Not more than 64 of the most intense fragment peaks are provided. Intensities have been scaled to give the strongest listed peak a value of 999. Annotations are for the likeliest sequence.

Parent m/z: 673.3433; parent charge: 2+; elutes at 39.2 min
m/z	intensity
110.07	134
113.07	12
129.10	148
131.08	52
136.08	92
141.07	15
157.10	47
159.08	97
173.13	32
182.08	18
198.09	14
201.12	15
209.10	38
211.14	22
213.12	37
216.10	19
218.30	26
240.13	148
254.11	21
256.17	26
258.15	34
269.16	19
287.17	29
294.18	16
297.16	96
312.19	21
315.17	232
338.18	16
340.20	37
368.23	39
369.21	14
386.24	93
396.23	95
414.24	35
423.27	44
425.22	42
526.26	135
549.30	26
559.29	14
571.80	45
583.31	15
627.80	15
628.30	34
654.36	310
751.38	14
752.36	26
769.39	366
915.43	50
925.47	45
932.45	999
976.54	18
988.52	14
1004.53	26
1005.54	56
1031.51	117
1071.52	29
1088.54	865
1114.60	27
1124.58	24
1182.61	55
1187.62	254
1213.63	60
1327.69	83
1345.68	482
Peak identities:
  129.10 int. VG-28
  131.08 a2
  136.08 immonium Y
  141.07 b2-18
  157.10 int. VG
  159.08 b2
  173.13 int. TV-28
  182.08 y1
  201.12 int. TV
  240.13 b3-18
  256.17 int. VGV
  258.15 b3
  287.17 a4
  297.16 b4-18
  315.17 b4
  338.18 y2
  386.24 a5
  396.23 b5-18
  414.24 b5
  425.22 y3
  526.26 y4
  559.29 b6-18
  654.36 y5
  751.38 y6-18
  752.36 y6-17
  769.39 y6
  915.43 y7-17
  932.45 y7
  1031.51 y8
  1071.52 y9-17
  1088.54 y9
  1187.62 y10
  1345.68 precursor
Best match: GTVGVYDKTSRY
Match confidence: confident
Chemical formula: C59H92N16O20
Monoisotopic mass: 1344.6674 Da
Intensity explained: 83%
Backbone bonds with an ion: 10 of 11
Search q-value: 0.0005
Source protein: BBSome complex member BBS2 (BBS2, Q9BXC9)
Residues: 224-235
Measured neutral mass: 1344.672 Da
Order not shown by the fragments: G1-T2

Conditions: The sample analysed here came from Homo sapiens. Enzyme: none (no digestion step). The instrument in this experiment was orbitrap.